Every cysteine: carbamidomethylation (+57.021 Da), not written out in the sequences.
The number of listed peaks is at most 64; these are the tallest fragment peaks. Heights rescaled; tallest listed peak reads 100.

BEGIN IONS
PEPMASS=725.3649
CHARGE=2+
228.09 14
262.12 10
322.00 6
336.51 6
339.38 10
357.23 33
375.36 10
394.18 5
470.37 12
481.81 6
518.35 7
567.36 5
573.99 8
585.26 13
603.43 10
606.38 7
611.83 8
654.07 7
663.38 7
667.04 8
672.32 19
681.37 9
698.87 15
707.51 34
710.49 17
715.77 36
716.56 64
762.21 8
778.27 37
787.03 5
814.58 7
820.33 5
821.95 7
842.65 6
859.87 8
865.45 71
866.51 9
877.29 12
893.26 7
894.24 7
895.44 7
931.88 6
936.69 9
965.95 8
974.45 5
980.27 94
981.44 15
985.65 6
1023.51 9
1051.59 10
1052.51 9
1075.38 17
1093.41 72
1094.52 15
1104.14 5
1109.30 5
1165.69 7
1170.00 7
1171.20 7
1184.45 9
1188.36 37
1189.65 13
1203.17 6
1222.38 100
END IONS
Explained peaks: 228.09 b2, 262.12 y2, 357.23 b3, 375.36 y3, 470.37 b4, 518.35 y4, 567.36 b5-18, 585.26 b5, 611.83 y10^2, 663.38 y5-18, 672.32 b6, 681.37 y5, 716.56 prec-18^2, 778.27 y6, 865.45 y7, 866.51 y7 isotope, 980.27 y8, 981.44 y8 isotope, 1075.38 b9, 1093.41 y9, 1094.52 y9 isotope, 1188.36 b10, 1222.38 y10
Proposed sequence: NIEIDSPYE[Methyl]ISR
Match confidence: 0.90
Modified residues: methylation on E9
Formula: C63H100N16O23
Calculated mass: 1448.7147 Da
Precursor mass error: +0.4 ppm
Share of listed intensity explained: 65%
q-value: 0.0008
From protein: Dolichyl-diphosphooligosaccharide--protein glycosyltransferase subunit 1 (RPN1, P04843)
Species: Homo sapiens
Observed mass: 1448.715 Da

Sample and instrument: The sample derives from Homo sapiens. Sample details: strain: MCF-7; material: cells; extract: immunoprecipitate, in-gel trypsin digest. The digestion used trypsin. Fragment tolerance: 0.5 m/z.